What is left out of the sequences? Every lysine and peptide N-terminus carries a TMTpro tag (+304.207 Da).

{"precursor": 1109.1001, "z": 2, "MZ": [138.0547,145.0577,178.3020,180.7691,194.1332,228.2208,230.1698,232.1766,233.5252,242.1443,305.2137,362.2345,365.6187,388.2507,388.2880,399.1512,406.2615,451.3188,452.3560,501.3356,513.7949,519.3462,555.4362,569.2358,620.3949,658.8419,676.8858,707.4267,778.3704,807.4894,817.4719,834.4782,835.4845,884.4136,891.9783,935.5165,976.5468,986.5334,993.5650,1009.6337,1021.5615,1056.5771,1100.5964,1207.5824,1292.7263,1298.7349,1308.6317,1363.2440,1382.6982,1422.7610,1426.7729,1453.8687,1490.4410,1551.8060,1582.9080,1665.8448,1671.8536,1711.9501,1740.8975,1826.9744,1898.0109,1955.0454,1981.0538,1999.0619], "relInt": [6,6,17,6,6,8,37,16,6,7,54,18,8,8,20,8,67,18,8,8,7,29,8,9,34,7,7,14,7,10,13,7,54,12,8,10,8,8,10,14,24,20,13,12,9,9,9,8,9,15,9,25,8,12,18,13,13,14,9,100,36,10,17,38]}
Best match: TITSQWKEEDATLS
Chance of being right: 99%
Formula: C85[13C]14H159N19[15N]4O33 | Monoisotopic mass: 2216.1822 Da | Precursor error: +1.6 ppm | Share of listed intensity explained: 56% | Bonds covered: 13 of 13 | From protein: Methylmalonate-semialdehyde/malonate-semialdehyde dehydrogenase [acylating], mitochondrial (Aldh6a1, Q9EQ20) | Position in protein: 511-524 | Taxon: Mus musculus | Neutral mass: 2216.186 Da
Peaks accounted for: b1 (406.2615), b2 (519.3462), b3 (620.3949), b4 (707.4267), b5 (835.4845), b6 (1021.5615), b7 (1453.8687), b8 (1582.9080), b9 (1711.9501), b10 (1826.9744), b11 (1898.0109), b12 (1999.0619), b13++ (1056.5771), b2-H2O (501.3356), b5-H2O (817.4719), b12-H2O (1981.0538), a5 (807.4894), a6 (993.5650), int(SQWK) (834.4782), tag ion (305.2137)

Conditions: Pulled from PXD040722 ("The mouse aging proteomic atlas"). Material from Mus musculus was analysed. Experimental condition: strain: C57BL/6J; genotype: wild type; mixed in run: ages 6, 15, 24 and 30 months. Protease: trypsin. The instrument was Orbitrap Fusion Lumos.